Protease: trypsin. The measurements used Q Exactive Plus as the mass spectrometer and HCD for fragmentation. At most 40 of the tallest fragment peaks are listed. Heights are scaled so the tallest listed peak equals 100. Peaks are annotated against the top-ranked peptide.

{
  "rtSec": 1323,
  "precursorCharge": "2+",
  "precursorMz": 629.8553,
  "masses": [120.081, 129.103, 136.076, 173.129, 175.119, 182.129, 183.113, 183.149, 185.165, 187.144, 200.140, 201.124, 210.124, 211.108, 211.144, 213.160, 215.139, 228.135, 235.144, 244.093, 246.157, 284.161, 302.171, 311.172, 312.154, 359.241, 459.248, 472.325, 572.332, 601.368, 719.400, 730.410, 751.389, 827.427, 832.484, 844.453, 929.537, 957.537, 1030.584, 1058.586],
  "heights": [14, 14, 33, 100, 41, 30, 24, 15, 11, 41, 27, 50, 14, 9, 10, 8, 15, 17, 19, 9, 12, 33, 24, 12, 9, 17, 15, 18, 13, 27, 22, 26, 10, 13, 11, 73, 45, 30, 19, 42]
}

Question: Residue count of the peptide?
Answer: 11 residues long.

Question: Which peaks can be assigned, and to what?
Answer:
- y1 +R, 175.119
- y2 +A, 246.157
- y3 +L, 359.241
- y4 +I, 472.325
- y5 +E, 601.368
- y6 +E, 730.410
- y7 +N, 844.453
- y8 +L, 957.537
- y9 +T, 1058.586
- b2 +SL, 201.124
- b3 +T, 302.171
- y7-NH3, 827.427
- b2-H2O, 183.113
- b3-H2O, 284.161
- a2, 173.129
- LT-CO internal, 187.144
- LN-CO internal, 200.140
- LT internal, 215.139
- LN internal, 228.135
- NE internal, 244.093

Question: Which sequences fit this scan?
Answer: SLTLNEEILAR
Probability correct: 0.99

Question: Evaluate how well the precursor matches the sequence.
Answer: Using the theoretical m/z of 629.8537, one obtains an error of +2.5 ppm.

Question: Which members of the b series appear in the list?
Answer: b2 and b3.